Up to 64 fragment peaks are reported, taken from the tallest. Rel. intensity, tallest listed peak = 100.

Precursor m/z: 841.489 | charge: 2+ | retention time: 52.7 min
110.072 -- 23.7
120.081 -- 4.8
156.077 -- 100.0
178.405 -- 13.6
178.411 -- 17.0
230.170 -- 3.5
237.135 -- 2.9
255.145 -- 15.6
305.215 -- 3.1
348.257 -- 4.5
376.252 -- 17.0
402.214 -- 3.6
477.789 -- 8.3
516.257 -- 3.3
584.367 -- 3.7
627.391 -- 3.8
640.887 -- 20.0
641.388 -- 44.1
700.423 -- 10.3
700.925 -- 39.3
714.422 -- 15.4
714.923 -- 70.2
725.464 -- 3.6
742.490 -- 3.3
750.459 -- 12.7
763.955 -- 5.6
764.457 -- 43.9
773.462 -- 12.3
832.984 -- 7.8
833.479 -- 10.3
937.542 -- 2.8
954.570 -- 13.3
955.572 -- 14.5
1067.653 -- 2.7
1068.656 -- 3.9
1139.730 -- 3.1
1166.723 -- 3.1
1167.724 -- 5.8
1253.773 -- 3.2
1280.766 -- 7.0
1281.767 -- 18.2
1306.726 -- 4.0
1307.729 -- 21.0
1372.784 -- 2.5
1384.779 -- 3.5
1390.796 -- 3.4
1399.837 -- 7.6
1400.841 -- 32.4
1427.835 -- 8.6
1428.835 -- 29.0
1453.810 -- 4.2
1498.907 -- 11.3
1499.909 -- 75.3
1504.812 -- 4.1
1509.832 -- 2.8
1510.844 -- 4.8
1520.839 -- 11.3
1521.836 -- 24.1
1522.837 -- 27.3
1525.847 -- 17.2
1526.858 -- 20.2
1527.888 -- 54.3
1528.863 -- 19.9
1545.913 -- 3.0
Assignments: 156.08 = y(1)+; 255.15 = y(2)+; 402.21 = y(3)+; 516.26 = y(4)+; 1306.73 = y(11)+; 376.25 = b(1)+; 742.49 = b(4)+; 954.57 = b(6)+; 477.79 = b(6)++; 1067.65 = b(7)+; 1166.72 = b(8)+; 1280.77 = b(9)+; 640.89 = b(9)++; 1427.84 = b(10)+; 714.42 = b(10)++; 763.96 = b(11)++; 237.14 = y(2)-H2O+; 725.46 = b(4)-NH3+; 937.54 = b(6)-NH3+; 348.26 = a(1)+; 1399.84 = a(10)+; 832.98 = p-NH3++; 110.07 = immonium H; 120.08 = immonium F; 305.22 = intact tag; 833.48 = p-NH3++ 13C; 955.57 = b(6)+ 13C
Proposed peptides:
1. [TMTpro]-APIRPDIVNFVH | confident
Monoisotopic mass: 1680.9636 Da | Cleavages seen: 8 of 11 | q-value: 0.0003 | Precursor neutral mass: 1680.963 Da

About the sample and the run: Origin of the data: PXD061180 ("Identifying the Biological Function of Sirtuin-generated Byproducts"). The biological source of the sample is Homo sapiens. Proteins were digested with trypsin. Spectra were recorded on Orbitrap Fusion Lumos using HCD fragmentation.